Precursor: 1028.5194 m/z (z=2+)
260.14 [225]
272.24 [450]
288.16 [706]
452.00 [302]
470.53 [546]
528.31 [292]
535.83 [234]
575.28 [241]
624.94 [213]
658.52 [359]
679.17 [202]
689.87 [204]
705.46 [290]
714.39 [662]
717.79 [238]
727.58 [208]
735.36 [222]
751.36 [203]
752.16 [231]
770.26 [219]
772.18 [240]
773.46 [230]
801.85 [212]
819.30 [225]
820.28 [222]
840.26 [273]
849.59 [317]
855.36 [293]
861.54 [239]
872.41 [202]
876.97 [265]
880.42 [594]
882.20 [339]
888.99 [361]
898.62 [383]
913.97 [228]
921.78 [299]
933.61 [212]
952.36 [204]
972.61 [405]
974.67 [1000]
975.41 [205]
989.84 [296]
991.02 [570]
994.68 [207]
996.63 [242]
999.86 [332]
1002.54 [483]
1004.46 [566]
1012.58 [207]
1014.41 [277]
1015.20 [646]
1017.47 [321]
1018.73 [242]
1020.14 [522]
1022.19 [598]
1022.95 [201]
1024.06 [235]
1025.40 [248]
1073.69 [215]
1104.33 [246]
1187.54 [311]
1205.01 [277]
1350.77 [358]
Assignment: TWFASIYNVLFGEAQGPR (firm, 99%)
Modified residues: none
Explained intensity: 23%
Bonds covered: 9 of 17
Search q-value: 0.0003
Residues the ladder does not order: T1-W2, F3-I6, G12-E13, A14-G16, P17-R18
Fragment ions: a2 (260.14); y2 (272.24); b2 (288.16); y5 (528.31); b5-H2O (575.28); y7 (714.39); y8 (861.54); y9 (974.67); y10 (1073.69); y11 (1187.54); y12 (1350.77)

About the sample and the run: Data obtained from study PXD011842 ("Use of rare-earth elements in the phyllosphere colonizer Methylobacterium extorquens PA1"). Biological source: Methylorubrum extorquens PA1. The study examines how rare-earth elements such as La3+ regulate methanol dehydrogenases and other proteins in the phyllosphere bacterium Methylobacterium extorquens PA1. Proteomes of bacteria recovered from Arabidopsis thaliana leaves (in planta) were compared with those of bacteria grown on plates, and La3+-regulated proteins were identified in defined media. Sample details: strain: PA1; material: bacterial cells. Digest: trypsin. Fragmentation: HCD; instrument: Orbitrap Fusion. Fragments were measured at unit resolution, so match them within 0.5 m/z.